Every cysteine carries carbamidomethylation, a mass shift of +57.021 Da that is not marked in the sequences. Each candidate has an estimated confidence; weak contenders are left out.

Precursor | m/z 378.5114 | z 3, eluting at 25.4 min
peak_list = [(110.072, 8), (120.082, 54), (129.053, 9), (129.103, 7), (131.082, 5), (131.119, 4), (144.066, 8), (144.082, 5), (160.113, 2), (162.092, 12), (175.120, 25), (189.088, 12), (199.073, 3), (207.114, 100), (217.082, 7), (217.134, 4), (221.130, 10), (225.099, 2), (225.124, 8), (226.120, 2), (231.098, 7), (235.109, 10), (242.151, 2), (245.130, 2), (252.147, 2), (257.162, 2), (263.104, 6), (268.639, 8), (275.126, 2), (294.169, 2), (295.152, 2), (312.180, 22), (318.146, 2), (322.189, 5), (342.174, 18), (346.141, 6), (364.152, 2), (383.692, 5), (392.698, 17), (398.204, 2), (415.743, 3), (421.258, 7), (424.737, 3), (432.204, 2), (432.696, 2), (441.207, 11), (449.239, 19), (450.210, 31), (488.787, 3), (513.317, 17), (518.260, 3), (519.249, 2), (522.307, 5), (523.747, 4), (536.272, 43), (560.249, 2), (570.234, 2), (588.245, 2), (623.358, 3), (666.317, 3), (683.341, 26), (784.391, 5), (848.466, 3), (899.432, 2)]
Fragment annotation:
mz,ion
175.120,y(1) +R
312.180,y(2) +H
449.239,y(3) +H
225.124,y(3)²⁺
536.272,y(4) +S
268.639,y(4)²⁺
683.341,y(5) +F
342.174,y(5)²⁺
784.391,y(6) +T
392.698,y(6)²⁺
450.210,y(7)²⁺ +D
523.747,y(8)²⁺ +F
235.109,b(2) +SF
294.169,y(2)-H2O
295.152,y(2)-NH3
518.260,y(4)-H2O
519.249,y(4)-NH3
666.317,y(5)-NH3
383.692,y(6)-H2O²⁺
441.207,y(7)-H2O²⁺
207.114,a(2)
189.088,DT-CO internal
199.073,DT-H2O internal
217.082,DT internal
225.099,SH internal
263.104,FD internal
275.126,HH internal
346.141,FDT-H2O internal
364.152,FDT internal
110.072,imm H
120.082,imm F
Hits:
1. SFDTFSHHR	0.99
PTMs: none
Precursor mass error: +6.5 ppm
Protein match: Aldehyde dehydrogenase family 3 member B1 (ALDH3B1, P43353)
Species: Homo sapiens
Order not fixed by the main ion series: none

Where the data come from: Biological source: Homo sapiens. Precursors were fragmented using HCD.